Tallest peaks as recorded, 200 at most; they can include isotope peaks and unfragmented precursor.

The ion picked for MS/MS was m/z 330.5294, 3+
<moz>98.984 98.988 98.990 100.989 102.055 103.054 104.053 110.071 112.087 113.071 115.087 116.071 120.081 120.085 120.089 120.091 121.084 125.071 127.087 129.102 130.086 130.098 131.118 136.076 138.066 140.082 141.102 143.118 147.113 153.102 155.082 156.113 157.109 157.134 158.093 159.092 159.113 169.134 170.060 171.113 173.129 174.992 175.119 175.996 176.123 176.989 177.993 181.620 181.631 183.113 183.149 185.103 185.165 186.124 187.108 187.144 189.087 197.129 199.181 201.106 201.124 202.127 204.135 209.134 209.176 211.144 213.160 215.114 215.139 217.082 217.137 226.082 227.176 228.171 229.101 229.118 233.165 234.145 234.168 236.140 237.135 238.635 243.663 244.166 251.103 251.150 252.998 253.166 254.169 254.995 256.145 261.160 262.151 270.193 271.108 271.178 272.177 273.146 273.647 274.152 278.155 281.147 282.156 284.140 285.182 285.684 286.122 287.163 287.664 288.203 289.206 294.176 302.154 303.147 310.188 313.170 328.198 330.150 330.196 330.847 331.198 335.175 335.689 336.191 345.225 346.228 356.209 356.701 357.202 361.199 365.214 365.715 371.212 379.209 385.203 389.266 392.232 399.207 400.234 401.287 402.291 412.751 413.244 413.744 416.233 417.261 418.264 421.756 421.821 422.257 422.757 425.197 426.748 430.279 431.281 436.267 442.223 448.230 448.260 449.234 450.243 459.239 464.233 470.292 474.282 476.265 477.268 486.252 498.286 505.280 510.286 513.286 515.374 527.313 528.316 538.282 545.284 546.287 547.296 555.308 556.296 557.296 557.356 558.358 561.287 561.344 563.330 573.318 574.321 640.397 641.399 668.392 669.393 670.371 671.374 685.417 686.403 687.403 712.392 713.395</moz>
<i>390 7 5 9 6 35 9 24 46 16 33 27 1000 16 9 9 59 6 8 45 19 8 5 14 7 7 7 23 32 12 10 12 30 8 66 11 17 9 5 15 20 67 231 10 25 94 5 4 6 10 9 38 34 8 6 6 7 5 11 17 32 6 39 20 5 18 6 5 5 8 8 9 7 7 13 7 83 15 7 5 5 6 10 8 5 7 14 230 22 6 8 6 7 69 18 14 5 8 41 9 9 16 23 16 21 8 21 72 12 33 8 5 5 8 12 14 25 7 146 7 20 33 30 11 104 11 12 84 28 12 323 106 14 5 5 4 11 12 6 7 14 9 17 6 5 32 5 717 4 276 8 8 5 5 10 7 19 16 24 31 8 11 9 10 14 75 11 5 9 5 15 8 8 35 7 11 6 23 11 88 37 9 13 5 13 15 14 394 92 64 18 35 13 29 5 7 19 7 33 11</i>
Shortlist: {"FIRPMGLR": "firm, 99%"}
Modifications: none | Elemental formula: C45H76N14O9S | Theoretical neutral mass: 988.5640 Da | Bond coverage: 7 of 7 | Measured neutral mass: 988.566 Da | Residues whose order the peaks leave open: none
Fragment annotation: y1 (175.119), y2 (288.203), y3 (345.225), y4 (476.265), y4++ (238.635), y5 (573.318), y5++ (287.163), y6++ (365.214), y7++ (421.756), b2 (261.160), b3 (417.261), b3++ (209.134), y1-H2O (157.109), y1-NH3 (158.093), y2-H2O (270.193), y2-NH3 (271.178), y3-NH3 (328.198), y4-NH3 (459.239), y5-NH3 (556.296), y6-NH3 (712.392), y6-NH3++ (356.701), y7-NH3++ (413.244), b3-NH3 (400.234), a2 (233.165), a3 (389.266), GL-CO internal (143.118), GL internal (171.113), PM-CO internal (201.106), PM internal (229.101), PMG internal (286.122), MGL internal (302.154), RPM internal (385.203), PMGL internal (399.207), RPMG internal (442.223), IRPM internal (498.286), imm(M) (104.053), imm(R-NH3) (112.087), imm(F) (120.081), y1 iso1 (176.123), a2 iso1 (234.168), y5++ iso1 (287.664), y2 iso1 (289.206), y3 iso1 (346.228), y6-NH3++ iso1 (357.202), y6++ iso1 (365.715), y7-NH3++ iso1 (413.744), b3 iso1 (418.264), y7++ iso1 (422.257), y7++ iso2 (422.757), y4 iso1 (477.268), y5-NH3 iso1 (557.296), y5 iso1 (574.321), y6-NH3 iso1 (713.395)

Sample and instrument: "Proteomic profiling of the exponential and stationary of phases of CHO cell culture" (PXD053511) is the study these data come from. Species of origin: Cricetulus griseus. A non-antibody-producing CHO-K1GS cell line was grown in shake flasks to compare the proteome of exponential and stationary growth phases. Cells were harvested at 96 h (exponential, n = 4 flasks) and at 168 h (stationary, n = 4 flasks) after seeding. Conditions of this sample: strain: CHO-K1GS (non-antibody producing); material: cell pellet; medium: CD FortiCHO with 4 mM L-glutamine; treatment: cycloheximide before harvest; dose: 100 µg/ml for 5 min; time: 96 h (exponential phase). The digest was prepared with trypsin. The instrument in this experiment was Orbitrap Eclipse; ions were fragmented by HCD.